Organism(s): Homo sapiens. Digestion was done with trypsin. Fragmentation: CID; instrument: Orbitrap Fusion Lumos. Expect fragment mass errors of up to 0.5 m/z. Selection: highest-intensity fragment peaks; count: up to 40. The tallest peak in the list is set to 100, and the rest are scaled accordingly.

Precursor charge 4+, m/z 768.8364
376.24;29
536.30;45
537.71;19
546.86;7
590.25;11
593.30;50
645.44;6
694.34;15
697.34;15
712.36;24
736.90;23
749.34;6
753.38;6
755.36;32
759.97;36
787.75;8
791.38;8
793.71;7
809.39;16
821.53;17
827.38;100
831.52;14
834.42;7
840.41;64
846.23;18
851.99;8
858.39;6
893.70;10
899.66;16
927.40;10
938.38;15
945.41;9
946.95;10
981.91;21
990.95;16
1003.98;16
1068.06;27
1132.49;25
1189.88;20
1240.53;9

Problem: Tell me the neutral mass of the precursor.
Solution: With 1.00728 as the proton mass, (m/z − 1.00728) × 4 = 3071.316 Da.

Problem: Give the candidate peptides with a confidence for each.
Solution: {"[TMT6plex]-APETDDSFSDVDC[Carbamidomethyl]HSNQEDTGC[Carbamidomethyl]K[TMT6plex]": 0.99}

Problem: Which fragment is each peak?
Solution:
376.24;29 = y1
536.30;45 = y2
537.71;19 = ?
546.86;7 = b8 2+
590.25;11 = ?
593.30;50 = y3
645.44;6 = ?
694.34;15 = y4
697.34;15 = b11 2+
712.36;24 = ?
736.90;23 = ?
749.34;6 = ?
753.38;6 = ?
755.36;32 = ?
759.97;36 = ?
787.75;8 = ?
791.38;8 = y5-H2O
793.71;7 = ?
809.39;16 = y5
821.53;17 = ?
827.38;100 = ?
831.52;14 = y12-H2O 2+
834.42;7 = ?
840.41;64 = y12 2+ or b6-H2O
846.23;18 = ?
851.99;8 = ?
858.39;6 = b6
893.70;10 = ?
899.66;16 = ?
927.40;10 = b7-H2O
938.38;15 = y6
945.41;9 = b7
946.95;10 = b15 2+
981.91;21 = y15-H2O 2+
990.95;16 = y15 2+
1003.98;16 = b16 2+
1068.06;27 = b17 2+
1132.49;25 = b18 2+
1189.88;20 = b19 2+
1240.53;9 = b20 2+

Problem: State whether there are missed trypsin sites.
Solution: None.

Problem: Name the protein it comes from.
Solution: Protein PMS2CL (PMS2CL, Q68D20), residues 153 to 175.

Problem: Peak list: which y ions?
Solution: y1, y2, y3, y4, y5, y6 and y15.

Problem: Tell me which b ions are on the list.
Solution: b6, b7, b8, b11, b15, b16, b17, b18, b19 and b20.